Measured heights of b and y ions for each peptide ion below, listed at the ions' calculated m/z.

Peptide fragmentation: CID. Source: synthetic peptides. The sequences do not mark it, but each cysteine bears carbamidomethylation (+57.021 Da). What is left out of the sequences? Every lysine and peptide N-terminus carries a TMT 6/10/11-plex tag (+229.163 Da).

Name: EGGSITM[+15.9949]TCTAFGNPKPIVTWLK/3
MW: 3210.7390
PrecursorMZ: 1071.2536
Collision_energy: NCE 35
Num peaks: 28
376.276 222 y1
473.256 55 b3
489.360 111 y2
560.288 166 b4
673.372 166 b5
675.439 111 y3
770.505 999 y9++
774.419 111 b6
776.487 222 y4
827.526 222 y10++
856.037 333 y11++
875.555 166 y5
921.455 55 b7
929.571 166 y12++
965.090 111 y13++
988.639 55 y6
1015.614 55 y14++
1022.503 111 b8
1085.692 721 y7
1095.629 111 y15++
1146.153 55 y16++
1218.637 111 b19++
1219.671 111 y17++
1269.161 55 b20++
1270.194 55 y18++
1354.618 55 b11
1540.003 222 y9
1672.751 166 b14

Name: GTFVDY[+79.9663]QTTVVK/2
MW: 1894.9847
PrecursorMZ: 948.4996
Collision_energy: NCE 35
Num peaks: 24
287.192 20 b1
376.276 749 y1
388.239 90 b2
475.344 519 y2
535.308 250 b3
574.413 190 y3
631.815 20 y8++
634.376 250 b4
675.460 150 y4
749.403 999 b5
754.884 10 y10++
776.508 290 y5
904.567 170 y6
992.433 60 b6
1120.491 180 b7
1147.596 659 y7
1221.539 50 b8
1262.623 280 y8
1322.587 40 b9
1361.692 220 y9
1421.655 130 b10
1508.760 80 y10
1520.724 410 b11
1609.808 50 y11

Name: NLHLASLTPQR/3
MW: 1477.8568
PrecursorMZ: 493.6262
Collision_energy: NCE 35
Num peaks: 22
175.119 20 y1
200.619 10 y3++
297.682 999 b3++
344.213 40 b1
354.224 719 b4++
389.742 849 b5++
400.230 310 y3
433.258 340 b6++
443.261 30 y8++
457.297 370 b2
501.278 260 y4
511.791 10 y9++
540.324 150 b8++
568.333 10 y10++
594.356 509 b3
614.362 180 y5
652.880 40 b10++
701.394 619 y6
707.440 20 b4
772.431 559 y7
778.477 10 b5
885.515 90 y8

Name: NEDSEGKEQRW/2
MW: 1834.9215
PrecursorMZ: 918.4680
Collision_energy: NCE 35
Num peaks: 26
344.213 81 b1
361.198 23 y2
473.256 139 b2
489.257 267 y3
516.793 93 y6++
588.283 999 b3
609.822 35 b7++
618.299 35 y4
624.830 593 y8++
674.343 35 b8++
675.315 58 b4
682.344 116 y9++
738.373 81 b9++
746.865 46 y10++
804.357 383 b5
816.423 779 b10++
861.379 46 b6
975.557 35 y5
1032.579 534 y6
1161.621 58 y7
1218.637 58 b7
1248.653 941 y8
1347.679 349 b8
1363.680 116 y9
1475.738 46 b9
1492.723 81 y10

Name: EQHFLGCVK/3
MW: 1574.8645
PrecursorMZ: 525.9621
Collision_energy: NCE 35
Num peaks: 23
312.669 519 b3++
318.191 50 y3++
359.213 60 b1
376.276 350 y1
386.203 999 b4++
403.244 30 y5++
442.745 350 b5++
471.256 210 b6++
475.344 250 y2
476.778 120 y6++
487.271 120 b2
545.307 20 y7++
551.271 240 b7++
600.805 110 b8++
609.337 30 y8++
624.330 509 b3
635.375 210 y3
692.396 899 y4
771.399 80 b4
805.480 330 y5
884.483 20 b5
941.504 20 b6
952.549 30 y6

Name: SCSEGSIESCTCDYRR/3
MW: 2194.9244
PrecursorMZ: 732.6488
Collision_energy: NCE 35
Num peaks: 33
247.645 545 y3++
305.159 45 y4++
317.202 45 b1
331.220 76 y2
385.174 30 y5++
435.698 45 y6++
477.233 197 b2
494.283 136 y3
515.713 45 y7++
559.229 999 y8++
564.265 106 b3
609.310 45 y4
623.751 45 y9++
680.293 136 y10++
693.307 484 b4
750.329 166 b5
752.319 651 y12++
769.341 76 y5
816.841 45 y13++
837.361 454 b6
860.357 151 y14++
870.389 45 y6
940.372 197 y15++
950.445 182 b7
1011.414 439 b15++
1030.419 30 y7
1079.488 454 b8
1117.451 45 y8
1166.520 61 b9
1246.494 30 y9
1326.550 30 b10
1427.598 15 b11
1702.656 242 b13